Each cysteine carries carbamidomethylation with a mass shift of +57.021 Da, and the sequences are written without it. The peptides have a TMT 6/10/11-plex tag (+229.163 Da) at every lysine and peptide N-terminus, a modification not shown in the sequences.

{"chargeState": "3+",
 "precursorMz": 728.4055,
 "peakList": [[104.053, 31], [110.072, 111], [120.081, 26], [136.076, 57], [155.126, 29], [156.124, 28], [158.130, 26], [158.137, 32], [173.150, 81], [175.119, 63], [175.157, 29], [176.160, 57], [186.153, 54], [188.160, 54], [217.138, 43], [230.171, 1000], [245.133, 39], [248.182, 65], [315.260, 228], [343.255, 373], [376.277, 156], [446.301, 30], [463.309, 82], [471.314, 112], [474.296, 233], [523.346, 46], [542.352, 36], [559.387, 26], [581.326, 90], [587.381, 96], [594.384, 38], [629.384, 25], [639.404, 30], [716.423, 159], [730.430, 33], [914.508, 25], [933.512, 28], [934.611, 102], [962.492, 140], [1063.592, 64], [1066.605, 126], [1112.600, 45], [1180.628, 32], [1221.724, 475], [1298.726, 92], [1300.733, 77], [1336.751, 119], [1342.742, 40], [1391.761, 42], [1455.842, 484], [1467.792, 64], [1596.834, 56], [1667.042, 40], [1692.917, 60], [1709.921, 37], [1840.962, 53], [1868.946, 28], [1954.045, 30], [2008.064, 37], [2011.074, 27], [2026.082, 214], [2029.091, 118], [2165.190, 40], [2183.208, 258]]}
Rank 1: LMIEMDGTENKSK
Estimated confidence: secure
Chemical formula: C85[13C]12H166N19[15N]3O29S2
Explained intensity: 57%
Backbone bonds with an ion: 9 of 12
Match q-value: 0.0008
From protein: Alpha-enolase (ENO1, P06733)
Taxon: Homo sapiens
Precursor neutral mass: 2182.195 Da
Residues the ladder does not order: G7-E9, N10-K11
Fragment assignments: 230.171 (intact tag), 1221.724 (y(7)), 343.255 (b(1)), 2183.208 (parent), 474.296 (b(2)), 315.260 (a(1)), 716.423 (b(4)), 376.277 (y(1)), 962.492 (b(6)), 1336.751 (y(8)), 934.611 (y(4)), 587.381 (b(3)), 463.309 (y(2)), 1467.792 (y(9)), 1596.834 (y(10)), 1840.962 (y(12)), 1709.921 (y(11)), 104.053 (immonium M), 446.301 (a(2)), 559.387 (a(3))

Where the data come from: The sample was obtained from Homo sapiens. Sample conditions: strain: iPSC line with NKX2-1 GFP and SFTPC tdTomato reporters; material: iPSC-derived alveolar epithelial type 2 cells; genotype: doxycycline-inducible KRAS G12D in AAVS1; extract: whole proteome; tmt mix: doxycycline vs vehicle. The protease used was trypsin. Spectra were acquired on Q Exactive HF-X. Fragment m/z values are singly charged equivalents where a charge could be assigned, and as recorded otherwise.